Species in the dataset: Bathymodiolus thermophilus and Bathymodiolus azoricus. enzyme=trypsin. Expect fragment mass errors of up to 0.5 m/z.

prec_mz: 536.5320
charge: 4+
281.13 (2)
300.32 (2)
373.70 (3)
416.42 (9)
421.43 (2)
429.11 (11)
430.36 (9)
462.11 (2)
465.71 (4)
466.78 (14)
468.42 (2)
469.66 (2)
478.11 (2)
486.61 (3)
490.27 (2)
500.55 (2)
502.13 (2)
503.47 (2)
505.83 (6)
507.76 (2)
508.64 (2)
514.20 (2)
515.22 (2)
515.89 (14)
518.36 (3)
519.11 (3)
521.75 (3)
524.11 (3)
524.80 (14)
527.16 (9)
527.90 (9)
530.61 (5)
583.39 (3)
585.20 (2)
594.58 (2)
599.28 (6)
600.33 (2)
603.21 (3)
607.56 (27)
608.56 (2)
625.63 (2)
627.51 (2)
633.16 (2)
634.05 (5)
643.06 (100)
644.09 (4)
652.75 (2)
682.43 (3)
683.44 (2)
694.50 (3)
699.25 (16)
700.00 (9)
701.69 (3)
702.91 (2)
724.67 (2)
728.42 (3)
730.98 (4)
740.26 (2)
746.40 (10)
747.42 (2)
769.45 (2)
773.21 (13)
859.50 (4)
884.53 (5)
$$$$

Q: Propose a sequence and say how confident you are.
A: LKDLEFLAEENFSQFGKK
P(correct): 99%
Other possibilities: none close

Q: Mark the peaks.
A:
429.11: y11(3+)
466.78: y12(3+)
515.89: y13(3+)
599.28: b5
600.33: b5+i
607.56: y10(2+) or y5
643.06: y11(2+)
694.50: y6
699.25: y12(2+)
728.42: b6-H2O
746.40: b6
747.42: b6+i
773.21: y13(2+)
859.50: b7

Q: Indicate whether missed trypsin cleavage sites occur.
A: The sequence shows 2: after K2 and K17.